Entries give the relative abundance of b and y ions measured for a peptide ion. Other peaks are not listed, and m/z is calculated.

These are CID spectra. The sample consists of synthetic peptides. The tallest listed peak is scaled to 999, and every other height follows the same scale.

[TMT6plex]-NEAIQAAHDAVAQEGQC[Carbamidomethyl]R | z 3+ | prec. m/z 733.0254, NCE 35
335.150	20	y2
344.213	30	b1
424.688	20	y7 2+
463.208	60	y3
473.256	90	b2
474.222	80	y8 2+
509.740	10	y9 2+
520.230	260	y4
532.788	320	b8 2+
544.293	170	b3
567.254	20	y10 2+
590.301	849	b9 2+
625.820	999	b10 2+
635.783	360	y11 2+
649.272	280	y5
657.377	150	b4
671.302	70	y12 2+
675.354	539	b11 2+
706.820	120	y13 2+
710.873	639	b12 2+
770.850	20	y14 2+
774.902	110	b13 2+
777.331	270	y6
785.435	130	b5
827.392	20	y15 2+
839.423	320	b14 2+
848.368	659	y7
856.473	200	b6
862.910	50	y16 2+
867.934	50	b15 2+
927.510	539	b7
931.963	50	b16 2+
947.436	310	y8
1011.979	80	b17 2+
1018.473	350	y9
1064.569	10	b8
1133.500	300	y10
1270.559	90	y11
1341.596	10	y12
1412.634	10	y13

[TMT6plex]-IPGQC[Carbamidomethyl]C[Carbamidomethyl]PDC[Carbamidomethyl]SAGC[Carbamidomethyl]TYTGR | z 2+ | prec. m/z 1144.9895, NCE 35
343.254	110	b1
496.251	20	y4
597.299	30	y5
625.387	50	b4
752.784	10	y13 2+
757.330	40	y6
785.418	30	b5
814.351	80	y7
832.800	20	y14 2+
885.388	60	y8
925.340	10	y16 2+
945.448	80	b6
972.420	80	y9
973.866	999	y17 2+
1042.501	20	b7
1132.451	250	y10
1157.528	180	b8
1247.478	20	y11
1317.559	20	b9
1344.531	180	y12
1404.591	20	b10
1475.628	40	b11
1504.561	70	y13
1532.649	20	b12
1664.592	50	y14
1792.651	10	y15
1849.672	30	y16
1946.725	579	y17

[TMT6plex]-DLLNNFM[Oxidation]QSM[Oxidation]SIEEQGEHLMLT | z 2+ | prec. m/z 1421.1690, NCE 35
458.281	45	b2
477.274	34	y4
571.365	67	b3
614.333	79	y5
685.408	90	b4
693.832	34	y12 2+
799.451	123	b5
800.397	157	y7
928.456	56	y8
946.520	191	b6
1021.947	34	y17 2+
1057.498	180	y9
1078.969	22	y18 2+
1093.555	135	b7
1183.036	393	b18 2+
1186.541	157	y10
1192.532	34	y20 2+
1221.614	191	b8
1239.578	404	b19 2+
1249.074	34	y21 2+
1299.625	79	y11
1305.098	752	b20 2+
1308.646	123	b9
1361.640	999	b21 2+
1386.657	123	y12
1455.681	67	b10
1533.692	34	y13
1542.713	56	b11
1620.724	79	y14
1655.797	135	b12
1748.783	22	y15
1784.840	90	b13
1895.818	56	y16
1913.882	79	b14

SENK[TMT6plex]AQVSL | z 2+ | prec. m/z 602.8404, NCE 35
217.082	10	b2
219.134	80	y2
318.202	100	y3
331.125	20	b3
344.695	10	b4 2+
380.214	30	b5 2+
437.782	20	y6 2+
444.243	140	b6 2+
446.261	60	y4
493.777	999	b7 2+
494.803	470	y7 2+
517.298	50	y5
537.293	649	b8 2+
559.324	30	y8 2+
688.383	130	b4
759.420	140	b5
874.556	20	y6
887.478	340	b6
986.547	170	b7
988.599	10	y7

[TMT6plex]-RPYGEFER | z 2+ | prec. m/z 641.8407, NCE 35
304.162	30	y2
386.271	400	b1
416.729	60	b5 2+
451.230	450	y3
483.324	10	b2
490.264	30	b6 2+
554.785	210	b7 2+
580.273	40	y4
637.294	10	y5
703.409	60	b4
800.357	10	y6
832.451	350	b5
897.410	999	y7
979.520	70	b6
1108.562	659	b7

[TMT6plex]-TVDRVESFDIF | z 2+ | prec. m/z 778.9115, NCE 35
465.266	30	b6 2+
545.313	80	b3
582.317	20	b8 2+
613.806	10	y10 2+
639.830	999	b9 2+
696.372	220	b10 2+
701.414	10	b4
757.340	30	y6
1012.510	60	y8
1278.653	20	b9

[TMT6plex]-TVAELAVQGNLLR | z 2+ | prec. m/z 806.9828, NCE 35
288.203	30	y2
331.218	380	b1
401.287	50	y3
430.286	440	b2
492.303	10	y9 2+
501.323	430	b3
515.330	90	y4
556.825	20	y10 2+
572.352	410	y5
630.366	999	b4
641.878	40	y12 2+
700.410	440	y6
743.450	789	b5
799.478	480	y7
814.487	649	b6
870.516	709	y8
913.556	589	b7
983.600	789	y9
1041.614	320	b8
1098.636	100	b9
1112.642	480	y10
1183.679	859	y11
1212.679	130	b10
1282.748	609	y12
1325.763	160	b11
1438.847	230	b12

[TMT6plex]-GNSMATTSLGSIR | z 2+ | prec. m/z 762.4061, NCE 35
287.192	187	b1
288.203	94	y2
316.690	31	y6 2+
367.214	16	y7 2+
375.235	62	y3
401.235	312	b2
417.738	16	y8 2+
432.257	172	y4
453.256	16	y9 2+
488.267	562	b3
545.341	203	y5
562.292	62	y11 2+
619.307	780	b4
632.373	312	y6
690.344	999	b5
733.420	796	y7
791.392	515	b6
834.468	546	y8
892.440	453	b7
905.505	859	y9
979.472	500	b8
1036.546	562	y10
1092.556	312	b9
1123.578	484	y11
1149.577	453	b10
1236.609	453	b11
1237.620	343	y12
1349.693	406	b12

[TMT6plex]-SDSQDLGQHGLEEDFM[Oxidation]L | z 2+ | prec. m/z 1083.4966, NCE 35
426.206	20	y3
432.229	170	b2
519.261	20	b3
599.289	50	b9 2+
627.799	90	b10 2+
646.285	10	y11 2+
647.320	50	b4
670.275	60	y5
684.341	110	b11 2+
748.863	250	b12 2+
762.347	699	b5
799.318	40	y6
813.384	250	b13 2+
824.370	30	y14 2+
867.886	10	y15 2+
870.897	999	b14 2+
875.431	220	b6
912.402	30	y7
932.452	120	b7
944.432	599	b15 2+
969.423	70	y8
1017.949	370	b16 2+
1060.511	340	b8
1106.482	120	y9
1197.570	320	b9
1254.591	70	b10
1291.562	80	y11
1367.675	130	b11
1404.646	220	y12
1496.718	90	b12
1519.673	30	y13
1625.760	30	b13
1734.764	70	y15
1740.787	40	b14
1887.856	10	b15

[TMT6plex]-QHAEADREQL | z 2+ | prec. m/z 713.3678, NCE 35
330.669	99	y5 2+
358.229	222	b1
383.706	12	b5 2+
441.219	37	b6 2+
495.288	210	b2
519.270	160	b7 2+
534.757	86	y9 2+
545.304	604	y4
566.325	210	b3
583.791	136	b8 2+
647.820	506	b9 2+
660.331	74	y5
695.367	999	b4
731.368	284	y6
766.405	111	b5
860.411	123	y7
881.431	617	b6
931.448	222	y8
1068.507	382	y9